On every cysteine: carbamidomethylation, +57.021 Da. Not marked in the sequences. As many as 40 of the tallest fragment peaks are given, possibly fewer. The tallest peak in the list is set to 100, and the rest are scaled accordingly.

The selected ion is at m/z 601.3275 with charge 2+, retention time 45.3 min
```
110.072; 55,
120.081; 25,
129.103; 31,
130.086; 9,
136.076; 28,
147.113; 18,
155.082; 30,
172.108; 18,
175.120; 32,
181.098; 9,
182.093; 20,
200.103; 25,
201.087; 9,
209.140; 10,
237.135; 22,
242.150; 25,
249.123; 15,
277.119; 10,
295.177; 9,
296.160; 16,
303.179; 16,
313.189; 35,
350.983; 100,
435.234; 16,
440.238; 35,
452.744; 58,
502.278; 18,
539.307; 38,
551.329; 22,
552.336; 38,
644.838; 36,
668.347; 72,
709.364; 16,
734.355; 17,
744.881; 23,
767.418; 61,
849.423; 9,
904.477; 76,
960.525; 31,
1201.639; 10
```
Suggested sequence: PTVHVEVHQR
Confidence: almost certain, 99%
Modifications: none | Monoisotopic mass: 1200.6364 Da | Explained intensity: 46% | Species: Homo sapiens | Stretches of unproven order: P1-T2
Marked peaks: 110.072 Imm-H | 175.120 y1 | 181.098 b2-H2O | 209.140 internal-VH-CO | 237.135 internal-VH | 303.179 y2 | 435.234 b4 | 440.238 y3 | 452.744 y7^2 | 502.278 y8^2 | 539.307 y4 | 668.347 y5 | 767.418 y6 | 904.477 y7 | 1201.639 prec

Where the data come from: This one is from Homo sapiens. Fragmented using HCD.